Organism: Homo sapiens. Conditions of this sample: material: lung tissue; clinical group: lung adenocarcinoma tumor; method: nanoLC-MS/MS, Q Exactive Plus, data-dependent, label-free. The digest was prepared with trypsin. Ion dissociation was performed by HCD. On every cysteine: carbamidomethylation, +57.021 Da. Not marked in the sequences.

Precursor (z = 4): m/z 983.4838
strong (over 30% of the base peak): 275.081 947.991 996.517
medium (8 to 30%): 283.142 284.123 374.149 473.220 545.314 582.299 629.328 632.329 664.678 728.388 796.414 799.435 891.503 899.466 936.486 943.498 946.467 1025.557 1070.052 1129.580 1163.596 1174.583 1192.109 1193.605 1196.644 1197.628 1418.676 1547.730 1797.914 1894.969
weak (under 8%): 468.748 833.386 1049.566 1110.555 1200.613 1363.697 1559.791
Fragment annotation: 629.328: y5, 728.388: y6 +V, 799.435: y7 +A, 936.486: y8 +H, 468.748: y8++, 1049.566: y9 +I, 1196.644: y10 +F, 1797.914: y15, 899.466: y15++, 1894.969: y16 +P, 947.991: y16++, 632.329: y16+++, 996.517: y17++ +P, 664.678: y17+++, 1070.052: y18++ +F, 1192.109: y20++ +PF, 275.081: b2 +NC, 374.149: b3 +V, 473.220: b4 +V, 1418.676: b12, 1547.730: b13 +E
Sequences that fit:
  NCVVELNFGQKEEPFFPPPEEFVFIHAVPVEER via the M+1 peak, probability 0.85
PTMs: only the fixed ones | Share of listed intensity explained: 68% | Protein's organism: Homo sapiens | Order not shown by the fragments: N1-C2, E5-E12, P14-F15, P19-V23, P29-R33